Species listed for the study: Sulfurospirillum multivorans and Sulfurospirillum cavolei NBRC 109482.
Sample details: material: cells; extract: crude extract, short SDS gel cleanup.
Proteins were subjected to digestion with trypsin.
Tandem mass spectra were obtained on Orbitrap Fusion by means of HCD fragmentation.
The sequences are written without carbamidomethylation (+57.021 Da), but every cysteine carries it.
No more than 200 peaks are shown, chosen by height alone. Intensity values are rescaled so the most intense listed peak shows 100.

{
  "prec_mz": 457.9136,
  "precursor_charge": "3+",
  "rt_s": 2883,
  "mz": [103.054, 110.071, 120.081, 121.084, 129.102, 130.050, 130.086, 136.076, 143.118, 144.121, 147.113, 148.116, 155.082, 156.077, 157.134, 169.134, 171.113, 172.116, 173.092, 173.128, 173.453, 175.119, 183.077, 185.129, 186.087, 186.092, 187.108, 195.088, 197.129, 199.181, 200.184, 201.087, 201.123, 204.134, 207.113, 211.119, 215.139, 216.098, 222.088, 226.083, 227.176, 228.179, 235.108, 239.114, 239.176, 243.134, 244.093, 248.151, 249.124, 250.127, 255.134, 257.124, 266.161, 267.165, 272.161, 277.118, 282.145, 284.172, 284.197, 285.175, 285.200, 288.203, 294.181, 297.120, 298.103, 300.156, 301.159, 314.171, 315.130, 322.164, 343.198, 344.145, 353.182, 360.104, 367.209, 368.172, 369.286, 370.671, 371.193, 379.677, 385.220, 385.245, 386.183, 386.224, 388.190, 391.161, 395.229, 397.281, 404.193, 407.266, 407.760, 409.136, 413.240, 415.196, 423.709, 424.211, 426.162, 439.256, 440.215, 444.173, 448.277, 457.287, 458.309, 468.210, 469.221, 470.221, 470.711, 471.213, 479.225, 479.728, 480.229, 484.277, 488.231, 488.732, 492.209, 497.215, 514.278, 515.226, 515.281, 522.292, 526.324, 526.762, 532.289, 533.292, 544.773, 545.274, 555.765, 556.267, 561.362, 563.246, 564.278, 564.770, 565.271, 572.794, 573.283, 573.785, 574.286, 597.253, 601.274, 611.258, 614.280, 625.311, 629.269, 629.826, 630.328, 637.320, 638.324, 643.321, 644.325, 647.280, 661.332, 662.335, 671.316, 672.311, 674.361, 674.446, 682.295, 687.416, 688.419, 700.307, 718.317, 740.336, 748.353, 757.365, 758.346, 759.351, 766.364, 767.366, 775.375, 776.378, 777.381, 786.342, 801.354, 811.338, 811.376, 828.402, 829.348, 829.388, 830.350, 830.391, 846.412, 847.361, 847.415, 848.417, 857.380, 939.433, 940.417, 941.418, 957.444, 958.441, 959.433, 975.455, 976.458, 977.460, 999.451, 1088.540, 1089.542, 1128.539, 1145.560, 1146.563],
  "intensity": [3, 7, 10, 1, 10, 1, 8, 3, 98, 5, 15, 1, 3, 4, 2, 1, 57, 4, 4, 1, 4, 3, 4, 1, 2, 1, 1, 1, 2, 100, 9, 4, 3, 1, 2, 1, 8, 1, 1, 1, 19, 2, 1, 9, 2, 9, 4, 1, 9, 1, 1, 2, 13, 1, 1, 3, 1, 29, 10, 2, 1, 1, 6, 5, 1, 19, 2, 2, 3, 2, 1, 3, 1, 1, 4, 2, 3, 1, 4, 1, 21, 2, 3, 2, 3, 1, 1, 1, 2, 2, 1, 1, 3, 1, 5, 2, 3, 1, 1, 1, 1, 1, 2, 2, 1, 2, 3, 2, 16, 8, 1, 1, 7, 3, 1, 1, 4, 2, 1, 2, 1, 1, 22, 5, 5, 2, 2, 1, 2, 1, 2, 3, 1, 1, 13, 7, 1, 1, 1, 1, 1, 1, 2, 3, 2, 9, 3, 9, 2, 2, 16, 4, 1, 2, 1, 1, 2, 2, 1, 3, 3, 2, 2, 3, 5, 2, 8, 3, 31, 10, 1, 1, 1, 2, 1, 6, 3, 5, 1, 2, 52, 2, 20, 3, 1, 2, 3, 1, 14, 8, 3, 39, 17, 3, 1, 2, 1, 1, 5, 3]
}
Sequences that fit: {"LLGLEANEFTHK": "confident"}
Modifications: none; Elemental formula: C62H98N16O19; Monoisotopic mass: 1370.7194 Da; Matched intensity: 84%; Cleavages seen: 11 of 11; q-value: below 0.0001; Protein: GTPase Obg (obg, A0AA86AJM4); Species: Sulfurospirillum multivorans; Measured neutral mass: 1370.719 Da; Order not fixed by the main ion series: none
Ion assignments: 110.071 [Imm-H]; 120.081 [Imm-F]; 121.084 [Imm-F+i]; 129.102 [y(1)-18]; 130.086 [y(1)-17]; 143.118 [int(LG-28)]; 144.121 [int(LG-28)+i]; 147.113 [y(1)]; 148.116 [y(1)+i]; 171.113 [int(LG)]; 172.116 [int(LG)+i]; 173.092 [int(EA-28)]; 183.077 [int(EA-18)]; 186.087 [int(AN)]; 199.181 [a(2)]; 200.184 [a(2)+i]; 201.087 [int(EA)]; 211.119 [int(TH-28)]; 215.139 [int(LE-28)]; 216.098 [int(NE-28)]; 226.083 [int(NE-18)]; 227.176 [b(2)]; 228.179 [b(2)+i]; 239.114 [int(TH)]; 243.134 [int(LE)]; 244.093 [int(NE)]; 249.124 [int(FT)]; 250.127 [int(FT)+i]; 266.161 [y(2)-18]; 267.165 [y(2)-18+i]; 277.118 [int(EF)]; 282.145 [int(GLE-18)]; 284.172 [y(2)]; 284.197 [b(3)]; 285.175 [y(2)+i]; 285.200 [b(3)+i]; 297.120 [int(EAN-18)]; 300.156 [int(GLE)]; 301.159 [int(GLE)+i]; 314.171 [int(LEA)]; 315.130 [int(EAN)]; 322.164 [y(5)-18^2]; 367.209 [y(3)-18]; 368.172 [int(FTH-18)]; 369.286 [a(4)]; 371.193 [int(GLEA)]; 379.677 [y(6)-17^2]; 385.220 [y(3)]; 386.183 [int(FTH)]; 386.224 [y(3)+i]; 388.190 [y(6)^2]; 391.161 [int(NEF)]; 397.281 [b(4)]; 413.240 [int(LGLE)]; 415.196 [y(7)-17^2]; 423.709 [y(7)^2]; 424.211 [y(7)^2+i]; 444.173 [int(EANE)]; 479.225 [y(8)-18^2]; 479.728 [y(8)-18^2+i]; 480.229 [y(8)-18^2+2i]; 488.231 [y(8)^2]; 488.732 [y(8)^2+i]; 492.209 [int(NEFT)]; 514.278 [y(4)-18]; 515.226 [int(EFTH)]; 515.281 [y(4)-18+i]; 526.324 [b(5)]; 532.289 [y(4)]; 533.292 [y(4)+i]; 544.773 [y(9)^2]; 545.274 [y(9)^2+i]; 564.278 [y(10)-18^2]; 564.770 [y(10)-17^2]; 565.271 [y(10)-17^2+i]; 573.283 [y(10)^2]; 573.785 [y(10)^2+i]; 574.286 [y(10)^2+2i]; 629.826 [y(11)^2]; 630.328 [y(11)^2+i]; 643.321 [y(5)-18]; 644.325 [y(5)-18+i]; 661.332 [y(5)]; 662.335 [y(5)+i]; 757.365 [y(6)-18]; 758.346 [y(6)-17]; 759.351 [y(6)-17+i]; 775.375 [y(6)]; 776.378 [y(6)+i]; 777.381 [y(6)+2i]; 828.402 [y(7)-18]; 829.388 [y(7)-17]; 830.391 [y(7)-17+i]; 846.412 [y(7)]; 847.415 [y(7)+i]; 848.417 [y(7)+2i]; 957.444 [y(8)-18]; 958.441 [y(8)-18+i]; 975.455 [y(8)]; 976.458 [y(8)+i]; 977.460 [y(8)+2i]; 1088.540 [y(9)]; 1089.542 [y(9)+i]; 1128.539 [y(10)-17]; 1145.560 [y(10)]; 1146.563 [y(10)+i]